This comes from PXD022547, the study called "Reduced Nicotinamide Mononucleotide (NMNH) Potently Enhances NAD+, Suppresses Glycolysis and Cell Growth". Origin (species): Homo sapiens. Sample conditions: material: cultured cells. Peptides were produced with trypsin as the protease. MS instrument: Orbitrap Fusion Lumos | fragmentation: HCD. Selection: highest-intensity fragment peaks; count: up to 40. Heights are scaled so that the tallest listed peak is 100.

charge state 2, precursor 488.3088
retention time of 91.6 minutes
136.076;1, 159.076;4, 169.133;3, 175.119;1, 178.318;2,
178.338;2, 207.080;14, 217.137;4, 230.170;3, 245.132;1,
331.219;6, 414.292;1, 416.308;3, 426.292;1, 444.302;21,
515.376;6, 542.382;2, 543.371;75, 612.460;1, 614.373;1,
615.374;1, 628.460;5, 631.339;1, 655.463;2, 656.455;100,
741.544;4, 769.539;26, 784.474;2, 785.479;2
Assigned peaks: 207.080 y2, 331.219 b1, 444.302 b2, 543.371 b3, 656.455 b4, 769.539 b5, 426.292 b2-18, 416.308 a2, 515.376 a3, 628.460 a4, 741.544 a5, 217.137 internal LM-28, 245.132 internal LM, 230.170 intact tag
What it could be:
1. [TMT6plex]-TLVLLMG - 0.95
Mods: a TMT 6/10/11-plex tag on the N-terminus | Theoretical neutral mass: 974.6037 Da | Explained intensity: 91% | Bonds covered: 5 of 6 | Observed mass: 974.603 Da | Termini: one end was not made by the enzyme | Order not shown by the fragments: M6-G7